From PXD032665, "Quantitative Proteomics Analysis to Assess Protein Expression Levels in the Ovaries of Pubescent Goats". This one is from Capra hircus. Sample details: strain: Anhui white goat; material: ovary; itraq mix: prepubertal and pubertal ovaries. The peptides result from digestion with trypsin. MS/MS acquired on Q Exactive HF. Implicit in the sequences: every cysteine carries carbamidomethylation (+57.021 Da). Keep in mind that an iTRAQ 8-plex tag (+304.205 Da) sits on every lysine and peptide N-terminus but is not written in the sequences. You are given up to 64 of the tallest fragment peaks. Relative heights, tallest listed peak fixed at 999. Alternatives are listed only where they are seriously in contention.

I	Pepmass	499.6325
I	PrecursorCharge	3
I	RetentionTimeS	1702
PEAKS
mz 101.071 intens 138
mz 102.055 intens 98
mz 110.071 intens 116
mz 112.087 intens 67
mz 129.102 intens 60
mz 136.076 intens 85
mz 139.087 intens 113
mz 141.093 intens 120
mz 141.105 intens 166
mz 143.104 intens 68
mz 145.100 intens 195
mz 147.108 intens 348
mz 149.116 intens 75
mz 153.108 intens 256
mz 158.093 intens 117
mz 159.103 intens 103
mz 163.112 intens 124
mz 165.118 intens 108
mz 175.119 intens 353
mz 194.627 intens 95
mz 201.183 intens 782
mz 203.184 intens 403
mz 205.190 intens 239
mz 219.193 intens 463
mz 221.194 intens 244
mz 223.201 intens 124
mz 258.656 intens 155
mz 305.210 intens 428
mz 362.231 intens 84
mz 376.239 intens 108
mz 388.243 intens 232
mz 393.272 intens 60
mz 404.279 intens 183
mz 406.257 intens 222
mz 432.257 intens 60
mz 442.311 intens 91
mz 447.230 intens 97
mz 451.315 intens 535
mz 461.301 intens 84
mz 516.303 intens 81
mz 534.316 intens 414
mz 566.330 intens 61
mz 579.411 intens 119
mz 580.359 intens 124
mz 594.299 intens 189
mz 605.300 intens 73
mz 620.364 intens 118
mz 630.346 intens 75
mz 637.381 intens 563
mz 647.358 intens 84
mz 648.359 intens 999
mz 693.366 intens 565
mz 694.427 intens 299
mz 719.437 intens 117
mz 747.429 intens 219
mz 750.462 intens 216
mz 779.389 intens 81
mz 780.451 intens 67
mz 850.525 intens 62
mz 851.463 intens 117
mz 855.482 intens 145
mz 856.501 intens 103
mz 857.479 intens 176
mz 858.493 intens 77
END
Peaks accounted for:
y1 451.315
y2 580.359
y3 637.381
y4 750.462
b1 406.257
b2 534.316
b3 648.359
b4 747.429
b2-H2O 516.303
b3-H2O 630.346
a3 620.364
a4 719.437
imm(Q) 101.071
imm(E) 102.055
intact tag 305.210
Candidates, best first:
  TQNVLGEK (0.99)
Precursor error: -4.2 ppm; Backbone bonds with an ion: 7 of 7; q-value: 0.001; Precursor neutral mass: 1495.876 Da